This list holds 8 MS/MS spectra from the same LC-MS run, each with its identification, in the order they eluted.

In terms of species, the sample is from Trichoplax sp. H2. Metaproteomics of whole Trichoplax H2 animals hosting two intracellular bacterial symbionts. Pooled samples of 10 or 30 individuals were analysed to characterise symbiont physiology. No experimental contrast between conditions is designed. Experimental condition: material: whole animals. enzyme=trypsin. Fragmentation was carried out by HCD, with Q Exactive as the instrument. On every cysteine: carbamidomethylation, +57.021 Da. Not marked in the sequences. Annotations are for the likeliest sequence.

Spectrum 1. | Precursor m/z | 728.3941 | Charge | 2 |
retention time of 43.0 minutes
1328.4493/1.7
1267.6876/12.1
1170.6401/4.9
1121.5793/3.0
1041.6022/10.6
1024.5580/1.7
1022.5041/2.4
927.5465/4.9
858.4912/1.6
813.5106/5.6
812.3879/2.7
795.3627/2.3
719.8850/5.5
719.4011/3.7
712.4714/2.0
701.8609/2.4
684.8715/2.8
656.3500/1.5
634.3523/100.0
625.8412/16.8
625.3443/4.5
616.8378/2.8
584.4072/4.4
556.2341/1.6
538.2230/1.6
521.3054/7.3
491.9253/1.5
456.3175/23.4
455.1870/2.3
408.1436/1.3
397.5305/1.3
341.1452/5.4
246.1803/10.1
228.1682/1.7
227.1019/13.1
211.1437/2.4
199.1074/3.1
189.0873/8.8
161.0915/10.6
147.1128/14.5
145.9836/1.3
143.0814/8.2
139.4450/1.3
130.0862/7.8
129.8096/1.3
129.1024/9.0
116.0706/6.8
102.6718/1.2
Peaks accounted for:
m/z 147.11: y1 +K
m/z 246.18: y2 +V
m/z 456.32: y4 +PI
m/z 584.41: y5 +K
m/z 712.47: y6 +Q
m/z 813.51: y7 +T
m/z 927.55: y8 +N
m/z 1041.60: y9 +N
m/z 521.31: y9++
m/z 1170.64: y10 +E
m/z 1267.69: y11 +P
m/z 634.35: y11++
m/z 684.87: y12++ +T
m/z 189.09: b2 +ST
m/z 129.10: y1-H2O
m/z 130.09: y1-NH3
m/z 228.17: y2-H2O
m/z 625.34: y11-H2O++
m/z 625.84: y11-NH3++
m/z 161.09: a2
m/z 719.40: parent-H2O++
m/z 719.89: parent-NH3++
m/z 199.11: int(TP)
m/z 211.14: int(PI)
m/z 227.10: int(PE)
m/z 341.15: int(PEN)
m/z 455.19: int(PENN)
m/z 556.23: int(PENNT)
Top candidate: STPENNTQKPIVK (confident, 99%)

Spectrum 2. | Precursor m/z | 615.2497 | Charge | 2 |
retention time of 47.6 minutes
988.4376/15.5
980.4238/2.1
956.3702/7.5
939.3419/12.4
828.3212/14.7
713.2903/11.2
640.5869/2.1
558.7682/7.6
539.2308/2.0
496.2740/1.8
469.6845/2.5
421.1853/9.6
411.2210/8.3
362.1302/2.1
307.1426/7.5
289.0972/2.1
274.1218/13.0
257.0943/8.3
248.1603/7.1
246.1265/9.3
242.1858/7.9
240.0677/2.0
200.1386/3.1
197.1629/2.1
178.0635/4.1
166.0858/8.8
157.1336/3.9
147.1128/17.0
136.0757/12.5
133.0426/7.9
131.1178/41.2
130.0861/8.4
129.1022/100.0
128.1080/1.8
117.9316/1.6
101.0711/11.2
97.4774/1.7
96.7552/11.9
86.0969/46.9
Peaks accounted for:
m/z 147.11: y1 +K
m/z 307.14: y2 +C
m/z 421.19: y3 +N
m/z 713.29: y5 +YE
m/z 828.32: y6 +D
m/z 956.37: y7 +Q
m/z 274.12: b2 +LC
m/z 129.10: y1-H2O
m/z 130.09: y1-NH3
m/z 939.34: y7-NH3
m/z 469.68: y7-H2O++
m/z 246.13: a2
m/z 86.10: Imm-L/I
m/z 101.07: Imm-Q
m/z 133.04: Imm-C(cam)
m/z 136.08: Imm-Y
Top candidate: LCQDYENCK (confident, 99%)

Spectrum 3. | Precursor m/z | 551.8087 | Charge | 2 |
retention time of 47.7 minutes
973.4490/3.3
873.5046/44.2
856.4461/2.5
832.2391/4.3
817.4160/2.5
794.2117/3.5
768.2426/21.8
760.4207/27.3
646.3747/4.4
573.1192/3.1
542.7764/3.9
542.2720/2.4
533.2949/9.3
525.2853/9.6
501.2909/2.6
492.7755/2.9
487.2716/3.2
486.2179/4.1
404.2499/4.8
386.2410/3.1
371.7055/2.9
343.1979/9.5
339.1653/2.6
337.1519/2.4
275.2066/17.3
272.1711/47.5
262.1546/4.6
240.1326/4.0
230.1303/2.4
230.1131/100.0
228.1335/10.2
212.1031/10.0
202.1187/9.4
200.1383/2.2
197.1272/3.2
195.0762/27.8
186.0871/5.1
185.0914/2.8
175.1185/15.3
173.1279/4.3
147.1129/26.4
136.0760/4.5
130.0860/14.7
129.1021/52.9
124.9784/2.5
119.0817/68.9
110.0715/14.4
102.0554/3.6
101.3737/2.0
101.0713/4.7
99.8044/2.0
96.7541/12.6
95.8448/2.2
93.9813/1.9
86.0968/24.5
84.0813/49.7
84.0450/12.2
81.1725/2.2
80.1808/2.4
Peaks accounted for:
m/z 147.11: y1 +K
m/z 275.21: y2 +K
m/z 404.25: y3 +E
m/z 533.29: y4 +E
m/z 646.37: y5 +I
m/z 760.42: y6 +N
m/z 873.50: y7 +I
m/z 501.29: y8++ +Q
m/z 230.11: b2 +TQ
m/z 343.20: b3 +I
m/z 129.10: y1-H2O
m/z 130.09: y1-NH3
m/z 386.24: y3-H2O
m/z 371.71: y6-H2O++
m/z 492.78: y8-NH3++
m/z 212.10: b2-H2O
m/z 202.12: a2
m/z 200.14: int(IN-CO)
m/z 228.13: int(IN)
m/z 486.22: int(NIEE)
m/z 84.05: Imm-E-H2O
m/z 84.08: Imm-K-NH3
m/z 86.10: Imm-L/I
m/z 101.07: Imm-Q
m/z 102.06: Imm-E
Top candidate: TQINIEEKK (confident, 99%)

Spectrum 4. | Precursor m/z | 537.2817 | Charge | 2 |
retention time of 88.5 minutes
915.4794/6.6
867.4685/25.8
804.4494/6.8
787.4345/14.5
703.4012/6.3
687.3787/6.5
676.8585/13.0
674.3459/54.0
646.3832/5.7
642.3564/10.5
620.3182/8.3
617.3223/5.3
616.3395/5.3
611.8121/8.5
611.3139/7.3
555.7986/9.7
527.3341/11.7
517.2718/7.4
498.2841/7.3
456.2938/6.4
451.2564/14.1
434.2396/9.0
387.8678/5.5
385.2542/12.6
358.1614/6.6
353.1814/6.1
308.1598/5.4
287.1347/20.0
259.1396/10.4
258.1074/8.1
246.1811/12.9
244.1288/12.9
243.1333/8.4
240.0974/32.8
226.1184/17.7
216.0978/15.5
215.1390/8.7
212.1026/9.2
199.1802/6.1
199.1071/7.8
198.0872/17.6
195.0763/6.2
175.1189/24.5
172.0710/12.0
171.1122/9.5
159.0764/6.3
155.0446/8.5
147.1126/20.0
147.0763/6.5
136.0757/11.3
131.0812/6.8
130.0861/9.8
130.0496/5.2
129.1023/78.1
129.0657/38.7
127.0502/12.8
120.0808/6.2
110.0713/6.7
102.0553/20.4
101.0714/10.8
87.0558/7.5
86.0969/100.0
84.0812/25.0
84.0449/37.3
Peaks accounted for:
m/z 175.12: y1 +R
m/z 617.32: y5
m/z 674.35: y6 +G
m/z 787.43: y7 +I
m/z 159.08: b2 +AS
m/z 216.10: b3 +G
m/z 287.13: b4 +A
m/z 198.09: b3-H2O
m/z 131.08: a2
m/z 259.14: a4
m/z 84.04: Imm-E-H2O
m/z 86.10: Imm-L/I
m/z 102.06: Imm-E
Top candidate: ASGAIGEELAR (confident, 99%)

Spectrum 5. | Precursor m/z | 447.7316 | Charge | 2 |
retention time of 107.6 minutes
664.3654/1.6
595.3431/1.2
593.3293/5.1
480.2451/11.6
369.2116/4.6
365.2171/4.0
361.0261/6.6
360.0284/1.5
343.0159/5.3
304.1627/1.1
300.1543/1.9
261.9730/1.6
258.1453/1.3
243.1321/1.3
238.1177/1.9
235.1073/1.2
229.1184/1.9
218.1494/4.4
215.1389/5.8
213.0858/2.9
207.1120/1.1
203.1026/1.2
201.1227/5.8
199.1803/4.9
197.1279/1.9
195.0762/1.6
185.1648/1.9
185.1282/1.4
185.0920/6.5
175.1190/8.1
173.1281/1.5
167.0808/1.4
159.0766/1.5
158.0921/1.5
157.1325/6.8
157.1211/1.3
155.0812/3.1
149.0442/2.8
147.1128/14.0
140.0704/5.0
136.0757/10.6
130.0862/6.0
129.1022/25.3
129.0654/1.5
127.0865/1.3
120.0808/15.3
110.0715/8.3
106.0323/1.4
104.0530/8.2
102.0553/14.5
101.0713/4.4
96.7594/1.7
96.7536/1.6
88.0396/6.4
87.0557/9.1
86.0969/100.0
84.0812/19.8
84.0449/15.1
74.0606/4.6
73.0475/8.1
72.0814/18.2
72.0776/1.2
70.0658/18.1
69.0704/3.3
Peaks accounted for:
m/z 147.11: y1 +K
m/z 218.15: y2 +A
m/z 365.22: y3 +F
m/z 480.25: y4 +D
m/z 593.33: y5 +I
m/z 664.37: y6 +A
m/z 129.10: y1-H2O
m/z 130.09: y1-NH3
m/z 201.12: y2-NH3
m/z 213.09: b2-H2O
m/z 102.06: a1
m/z 203.10: a2
m/z 157.13: int(AI-CO)
m/z 185.13: int(AI)
m/z 229.12: int(ID)
m/z 300.15: int(AID)
m/z 74.06: Imm-T
m/z 84.04: Imm-E-H2O
m/z 84.08: Imm-K-NH3
m/z 86.10: Imm-L/I
m/z 88.04: Imm-D
m/z 120.08: Imm-F
Top candidate: ETAIDFAK (confident, 99%)

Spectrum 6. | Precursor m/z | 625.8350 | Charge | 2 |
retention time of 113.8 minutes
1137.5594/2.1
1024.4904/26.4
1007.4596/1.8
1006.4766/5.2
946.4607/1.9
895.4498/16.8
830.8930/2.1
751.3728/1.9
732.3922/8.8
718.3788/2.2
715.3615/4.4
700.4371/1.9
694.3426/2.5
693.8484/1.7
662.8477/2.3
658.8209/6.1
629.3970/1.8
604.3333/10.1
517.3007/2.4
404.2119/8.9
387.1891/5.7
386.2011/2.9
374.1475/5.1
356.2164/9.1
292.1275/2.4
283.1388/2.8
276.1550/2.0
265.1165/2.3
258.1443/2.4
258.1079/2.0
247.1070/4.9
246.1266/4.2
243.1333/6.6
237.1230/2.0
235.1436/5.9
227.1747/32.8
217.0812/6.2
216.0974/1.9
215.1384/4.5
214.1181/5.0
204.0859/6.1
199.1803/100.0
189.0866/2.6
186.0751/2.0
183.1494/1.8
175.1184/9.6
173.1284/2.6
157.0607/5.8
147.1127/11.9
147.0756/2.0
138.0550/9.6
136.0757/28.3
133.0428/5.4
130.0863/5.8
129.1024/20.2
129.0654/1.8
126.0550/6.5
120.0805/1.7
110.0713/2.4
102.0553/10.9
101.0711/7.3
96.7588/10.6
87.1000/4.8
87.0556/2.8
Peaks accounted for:
m/z 147.11: y1 +K
m/z 276.16: y2 +E
m/z 404.21: y3 +Q
m/z 517.30: y4 +I
m/z 604.33: y5 +S
m/z 732.39: y6 +Q
m/z 895.45: y7 +Y
m/z 1024.49: y8 +E
m/z 227.17: b2 +LI
m/z 356.22: b3 +E
m/z 129.10: y1-H2O
m/z 130.09: y1-NH3
m/z 258.14: y2-H2O
m/z 386.20: y3-H2O
m/z 387.19: y3-NH3
m/z 715.36: y6-NH3
m/z 1006.48: y8-H2O
m/z 1007.46: y8-NH3
m/z 199.18: a2
m/z 215.14: int(IE-CO)
m/z 216.10: int(QS)
m/z 243.13: int(IE)
m/z 258.11: int(QE)
m/z 292.13: int(YQ)
m/z 101.07: Imm-Q
m/z 102.06: Imm-E
m/z 136.08: Imm-Y
Top candidate: LIEYQSIQEK (confident, 99%)

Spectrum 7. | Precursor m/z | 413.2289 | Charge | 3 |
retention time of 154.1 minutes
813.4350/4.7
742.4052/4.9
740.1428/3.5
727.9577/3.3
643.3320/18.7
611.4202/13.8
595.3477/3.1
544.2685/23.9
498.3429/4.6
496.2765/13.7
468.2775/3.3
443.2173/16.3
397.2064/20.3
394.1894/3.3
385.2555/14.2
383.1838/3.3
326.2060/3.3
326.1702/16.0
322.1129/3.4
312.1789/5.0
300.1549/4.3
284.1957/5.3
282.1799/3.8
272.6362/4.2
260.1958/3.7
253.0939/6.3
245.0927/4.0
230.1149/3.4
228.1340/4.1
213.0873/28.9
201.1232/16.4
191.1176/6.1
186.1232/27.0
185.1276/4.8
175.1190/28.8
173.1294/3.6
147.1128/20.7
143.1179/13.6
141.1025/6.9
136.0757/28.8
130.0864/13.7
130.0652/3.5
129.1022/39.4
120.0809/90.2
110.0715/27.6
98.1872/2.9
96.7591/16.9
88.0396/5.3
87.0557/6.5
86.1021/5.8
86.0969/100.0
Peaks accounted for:
m/z 175.12: y1 +R
m/z 312.18: y2 +H
m/z 443.22: y3 +M
m/z 544.27: y4 +T
m/z 272.64: y4++
m/z 643.33: y5 +V
m/z 742.41: y6 +V
m/z 813.44: y7 +A
m/z 496.28: b5
m/z 595.35: b6 +V
m/z 284.20: int(LAV)
m/z 300.15: int(DLA)
m/z 326.17: int(PDL)
m/z 397.21: int(PDLA)
m/z 86.10: Imm-L/I
m/z 88.04: Imm-D
m/z 110.07: Imm-H
Top candidate: VPDLAVVTMHR (confident, 99%)

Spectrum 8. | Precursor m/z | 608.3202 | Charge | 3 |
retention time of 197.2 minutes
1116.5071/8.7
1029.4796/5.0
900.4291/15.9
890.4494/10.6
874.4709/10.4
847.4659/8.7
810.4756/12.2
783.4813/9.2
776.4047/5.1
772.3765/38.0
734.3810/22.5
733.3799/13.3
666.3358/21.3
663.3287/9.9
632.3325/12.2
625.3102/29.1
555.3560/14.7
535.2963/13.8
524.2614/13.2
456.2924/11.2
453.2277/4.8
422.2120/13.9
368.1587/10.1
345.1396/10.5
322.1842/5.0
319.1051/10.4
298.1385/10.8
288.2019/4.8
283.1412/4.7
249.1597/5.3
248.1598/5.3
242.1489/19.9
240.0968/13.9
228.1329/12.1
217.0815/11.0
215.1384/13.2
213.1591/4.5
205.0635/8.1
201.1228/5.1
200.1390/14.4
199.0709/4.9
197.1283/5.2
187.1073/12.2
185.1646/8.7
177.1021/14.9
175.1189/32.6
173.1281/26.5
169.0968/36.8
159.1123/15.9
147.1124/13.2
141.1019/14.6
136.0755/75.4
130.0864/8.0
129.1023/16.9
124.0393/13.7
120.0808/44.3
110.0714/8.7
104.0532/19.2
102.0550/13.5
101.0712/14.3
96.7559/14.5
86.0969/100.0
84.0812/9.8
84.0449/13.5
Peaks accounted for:
m/z 147.11: y1 +K
m/z 248.16: y2 +T
m/z 663.33: y6
m/z 776.40: y7 +I
m/z 890.45: y8 +N
m/z 422.21: b4
m/z 535.30: b5 +L
m/z 666.34: b6 +M
m/z 129.10: y1-H2O
m/z 130.09: y1-NH3
m/z 84.08: Imm-K-NH3
m/z 86.10: Imm-L/I
m/z 104.05: Imm-M
m/z 110.07: Imm-H
Top candidate: HGNLLMPAVNINDSVTK (confident, 99%)
Another precursor seems to contribute: VSEQFTAMFR (2+), giving y1 175.12, b2 187.11, y2 322.18, y3 453.23, y4 524.26, y5 625.31, y6 772.38, y7 900.43, y8 1029.48, y9 1116.51